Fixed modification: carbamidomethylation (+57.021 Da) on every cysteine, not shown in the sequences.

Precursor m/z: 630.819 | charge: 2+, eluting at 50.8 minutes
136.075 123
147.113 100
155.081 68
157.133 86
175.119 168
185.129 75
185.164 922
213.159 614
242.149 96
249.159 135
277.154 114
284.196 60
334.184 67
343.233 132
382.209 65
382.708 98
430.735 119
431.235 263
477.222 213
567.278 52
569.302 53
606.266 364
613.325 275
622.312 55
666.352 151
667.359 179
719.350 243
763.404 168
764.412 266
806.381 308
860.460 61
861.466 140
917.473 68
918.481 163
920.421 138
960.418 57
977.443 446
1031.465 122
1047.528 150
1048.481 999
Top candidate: VLAGNSIEGNMR
Certainty: almost certain, 99%
Other candidates: nothing close
Theoretical neutral mass: 1259.6292 Da | Share of listed intensity explained: 62% | Bonds covered: 8 of 11 | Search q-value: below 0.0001 | Measured neutral mass: 1259.623 Da | Order not fixed by the main ion series: V1-L2, G9-M11
Peak assignments: 175.119 [y1], 477.222 [y4], 606.266 [y5], 719.350 [y6], 806.381 [y7], 920.421 [y8], 977.443 [y9], 1048.481 [y10], 213.159 [b2], 284.196 [b3], 960.418 [y9-NH3], 1031.465 [y10-NH3], 185.164 [a2], 622.312 [precursor-NH3^2+], 157.133 [internal-LA-CO], 185.129 [internal-LA], 242.149 [internal-LAG]

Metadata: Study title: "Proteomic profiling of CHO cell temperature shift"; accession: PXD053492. The sample was taken from Cricetulus griseus. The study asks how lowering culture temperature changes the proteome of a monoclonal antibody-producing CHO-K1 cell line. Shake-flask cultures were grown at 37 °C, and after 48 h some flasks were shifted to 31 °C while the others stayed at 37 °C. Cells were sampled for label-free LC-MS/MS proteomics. Conditions of this sample: strain: CHO-K1 (monoclonal antibody producing); material: cells; medium: SFM-II; treatment: temperature shift to 31 °C. Digestion enzyme: trypsin. These are HCD spectra acquired on Orbitrap Eclipse.